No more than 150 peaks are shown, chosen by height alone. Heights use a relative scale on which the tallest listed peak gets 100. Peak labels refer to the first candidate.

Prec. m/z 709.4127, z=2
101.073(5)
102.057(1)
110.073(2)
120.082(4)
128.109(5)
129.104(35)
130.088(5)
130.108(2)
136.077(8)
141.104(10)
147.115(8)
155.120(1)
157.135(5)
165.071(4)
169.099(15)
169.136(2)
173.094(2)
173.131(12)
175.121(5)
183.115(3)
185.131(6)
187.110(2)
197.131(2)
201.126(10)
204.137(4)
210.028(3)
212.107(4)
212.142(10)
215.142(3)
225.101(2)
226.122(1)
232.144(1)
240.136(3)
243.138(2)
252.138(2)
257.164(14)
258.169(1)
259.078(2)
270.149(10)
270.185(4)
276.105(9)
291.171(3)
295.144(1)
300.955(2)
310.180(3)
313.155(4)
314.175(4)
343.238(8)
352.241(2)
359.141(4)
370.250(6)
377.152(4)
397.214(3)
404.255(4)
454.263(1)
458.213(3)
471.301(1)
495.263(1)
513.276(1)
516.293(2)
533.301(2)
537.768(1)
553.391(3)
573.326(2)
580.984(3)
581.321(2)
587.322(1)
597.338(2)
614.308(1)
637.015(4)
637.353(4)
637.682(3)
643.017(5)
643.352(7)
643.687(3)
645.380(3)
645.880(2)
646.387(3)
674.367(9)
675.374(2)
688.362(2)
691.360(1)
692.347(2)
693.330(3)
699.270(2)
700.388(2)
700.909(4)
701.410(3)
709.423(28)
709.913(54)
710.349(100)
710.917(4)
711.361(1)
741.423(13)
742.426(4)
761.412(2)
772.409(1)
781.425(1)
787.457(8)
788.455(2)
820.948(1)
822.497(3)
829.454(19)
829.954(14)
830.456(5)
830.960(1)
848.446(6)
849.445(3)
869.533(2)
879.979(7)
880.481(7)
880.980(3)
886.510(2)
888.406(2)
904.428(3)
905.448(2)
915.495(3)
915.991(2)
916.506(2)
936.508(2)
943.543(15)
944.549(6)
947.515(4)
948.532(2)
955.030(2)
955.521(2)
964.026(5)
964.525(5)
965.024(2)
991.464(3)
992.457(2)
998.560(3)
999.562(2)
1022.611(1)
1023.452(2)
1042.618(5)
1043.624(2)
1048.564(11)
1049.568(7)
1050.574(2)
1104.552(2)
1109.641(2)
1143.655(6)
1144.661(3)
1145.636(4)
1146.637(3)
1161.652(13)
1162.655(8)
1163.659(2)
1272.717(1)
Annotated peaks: 101.073 [a1]; 102.057 [E immonium]; 129.104 [y1-H2O]; 130.088 [y1-NH3]; 130.108 [y1-H2O isotope]; 147.115 [y1]; 187.110 [y2-NH3]; 204.137 [y2]; 240.136 [b2-NH3]; 257.164 [b2]; 258.169 [b2 isotope]; 291.171 [y3]; 343.238 [KLT internal]; 352.241 [b3-H2O]; 370.250 [b3]; 404.255 [y4]; 471.301 [b4]; 533.301 [y5]; 645.380 [y12++]; 645.880 [y12++ isotope]; 761.412 [y7]; 848.446 [y8]; 849.445 [y8 isotope]; 947.515 [y9]; 1048.564 [y10]; 1049.568 [y10 isotope]; 1050.574 [y10 2nd isotope]; 1109.641 [b10-H2O]; 1161.652 [y11]; 1162.655 [y11 isotope]; 1163.659 [y11 2nd isotope]; 1272.717 [y12-NH3]
Peptide call: (cam)-AKLTVSDLELSGK
Confidence: 80%
Could also be: AK(cam)LTVSDLELSGK [5%]; none of these [15%]
Measured neutral mass: 1416.811 Da

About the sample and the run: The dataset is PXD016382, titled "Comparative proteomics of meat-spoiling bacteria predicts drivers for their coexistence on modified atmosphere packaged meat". Proteins were digested with trypsin. Instrument: Q Exactive HF-X; fragmentation: HCD.